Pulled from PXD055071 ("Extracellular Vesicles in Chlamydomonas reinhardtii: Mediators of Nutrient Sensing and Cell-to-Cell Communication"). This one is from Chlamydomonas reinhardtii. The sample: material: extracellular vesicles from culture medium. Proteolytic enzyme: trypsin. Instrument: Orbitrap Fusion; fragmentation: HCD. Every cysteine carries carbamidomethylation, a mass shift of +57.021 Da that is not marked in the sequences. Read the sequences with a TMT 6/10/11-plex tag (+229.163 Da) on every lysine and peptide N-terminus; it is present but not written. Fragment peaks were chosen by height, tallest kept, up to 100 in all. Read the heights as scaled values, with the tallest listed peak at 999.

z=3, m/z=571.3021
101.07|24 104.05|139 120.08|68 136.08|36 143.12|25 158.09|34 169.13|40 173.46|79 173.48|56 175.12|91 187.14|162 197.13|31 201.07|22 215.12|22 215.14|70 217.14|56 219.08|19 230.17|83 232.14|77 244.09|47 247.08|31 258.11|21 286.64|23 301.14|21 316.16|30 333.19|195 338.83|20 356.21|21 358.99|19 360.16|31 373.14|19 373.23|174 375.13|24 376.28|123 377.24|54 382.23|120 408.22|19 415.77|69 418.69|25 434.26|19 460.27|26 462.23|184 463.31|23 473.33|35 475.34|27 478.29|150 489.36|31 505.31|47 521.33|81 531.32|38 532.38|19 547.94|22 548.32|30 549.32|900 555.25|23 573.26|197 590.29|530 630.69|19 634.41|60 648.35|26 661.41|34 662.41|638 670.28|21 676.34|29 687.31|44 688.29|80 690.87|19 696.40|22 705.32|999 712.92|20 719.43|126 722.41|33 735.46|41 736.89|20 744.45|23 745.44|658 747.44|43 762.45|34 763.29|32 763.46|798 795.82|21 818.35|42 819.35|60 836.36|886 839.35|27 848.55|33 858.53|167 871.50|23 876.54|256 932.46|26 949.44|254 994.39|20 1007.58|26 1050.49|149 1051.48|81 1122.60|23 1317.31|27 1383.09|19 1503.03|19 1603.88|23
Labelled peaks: y6 705.32, b3 549.32, y7 836.36, b5 763.46, b5-H2O 745.44, b4 662.41, y5 590.29, b6 876.54, y8 949.44, y5-NH3 573.26, y3 333.19, y4 462.23, b6-H2O 858.53, int. IT-CO 187.14, b2 478.29, y9 1050.49, immonium M 104.05, y1 175.12, tag ion 230.17, a3 521.33, y6-NH3 688.29, y2 232.14, int. IT 215.14, immonium F 120.08, a4 634.41, b1 377.24, int. DQ 244.09, y6-H2O 687.31, y7-H2O 818.35, a5 735.46, y1-NH3 158.09, int. LMD 360.16, int. IT-H2O 197.13, int. MD 247.08, y3-NH3 316.16, b7 1007.58, b2-H2O 460.27, y7 2+ 418.69, int. MDQ 375.13, immonium Q 101.07, y5-H2O 2+ 286.64, b8 1122.60, y2-NH3 215.12, int. QE 258.11, int. MD-CO 219.08, int. DQE 373.14
Potential peptides:
  FTAITLMDQETGR (99%)
Molecular formula: C71[13C]4H123N18[15N]O24S
Calculated mass: 1710.8814 Da
Source protein: Plasma membrane ATPase (PMA2, Q93Z22)
Location: 424-436
Residues the ladder does not order: none